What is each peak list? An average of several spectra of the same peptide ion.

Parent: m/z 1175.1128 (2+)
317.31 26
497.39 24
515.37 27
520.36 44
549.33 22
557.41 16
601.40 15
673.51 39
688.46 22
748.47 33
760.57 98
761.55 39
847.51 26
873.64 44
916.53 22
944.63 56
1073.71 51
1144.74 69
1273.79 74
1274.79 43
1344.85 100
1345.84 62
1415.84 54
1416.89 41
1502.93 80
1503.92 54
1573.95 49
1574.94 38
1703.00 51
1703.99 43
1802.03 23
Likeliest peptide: GVDYLVEASAAEAEAISATLAAVK
Posterior probability: 0.99
Calculated mass: 2348.2111 Da | Intensity explained: 91%
Annotated peaks: 317.31 -> y3, 673.51 -> y7, 760.57 -> y8, 873.64 -> y9, 944.63 -> y10, 1073.71 -> y11, 1144.74 -> y12, 1273.79 -> y13, 1344.85 -> y14, 1415.84 -> y15, 1502.93 -> y16, 1573.95 -> y17, 1703.00 -> y18, 1802.03 -> y19, 847.51 -> b8, 916.53 -> b9-H2O, 520.36 -> a5, 748.47 -> a7, 761.55 -> y8 iso1, 1274.79 -> y13 iso1, 1345.84 -> y14 iso1, 1416.89 -> y15 iso1, 1503.92 -> y16 iso1, 1574.94 -> y17 iso1, 1703.99 -> y18 iso1

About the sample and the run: The sample under study is from Zea mays. The spectra were recorded with HCD fragmentation. Fragment m/z values are accurate only to about 0.5.